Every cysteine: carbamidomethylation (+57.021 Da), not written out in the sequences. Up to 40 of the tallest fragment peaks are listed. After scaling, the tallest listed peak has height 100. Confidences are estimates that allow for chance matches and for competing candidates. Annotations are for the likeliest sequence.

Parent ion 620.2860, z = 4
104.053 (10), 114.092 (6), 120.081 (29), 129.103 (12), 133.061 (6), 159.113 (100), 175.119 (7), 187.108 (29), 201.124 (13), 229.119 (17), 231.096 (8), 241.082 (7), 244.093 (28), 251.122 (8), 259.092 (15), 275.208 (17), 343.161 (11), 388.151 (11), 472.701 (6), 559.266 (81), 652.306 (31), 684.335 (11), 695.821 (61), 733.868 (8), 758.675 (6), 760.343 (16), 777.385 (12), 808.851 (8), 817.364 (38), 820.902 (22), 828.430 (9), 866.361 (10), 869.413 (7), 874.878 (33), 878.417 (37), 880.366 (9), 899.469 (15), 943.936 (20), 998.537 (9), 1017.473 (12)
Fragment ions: y(2) (275.208), y(12)++ (684.335), y(13)++ (733.868), y(14)++ (777.385), y(15)++ (820.902), y(16)++ (878.417), y(17)++ (943.936), y(18)++ (1017.473), b(2) (187.108), y(1)-H2O (129.103), y(16)-H2O++ (869.413), a(2) (159.113), immonium M (104.053), immonium F (120.081)
Suggested sequence: SVEEFMDSSVEDSKKESSSDKK (prob. 0.90)
Mods: none; Calculated mass: 2477.1115 Da; Backbone bonds with an ion: 9 of 21; Protein match: Intron Large complex component GCFC2 (GCFC2, P16383); Position in protein: 527-548; Taxon: Homo sapiens

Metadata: The material is from Homo sapiens. Conditions of this sample: extract: whole proteome; method: triplex SILAC (light/medium/heavy), basic reversed-phase fractionation, Q Exactive; silac mix: light DMSO, medium lenalidomide 1 uM, heavy lenalidomide 10 uM; fraction: 10. The peptides result from digestion with trypsin. Note that fragmentation was by HCD.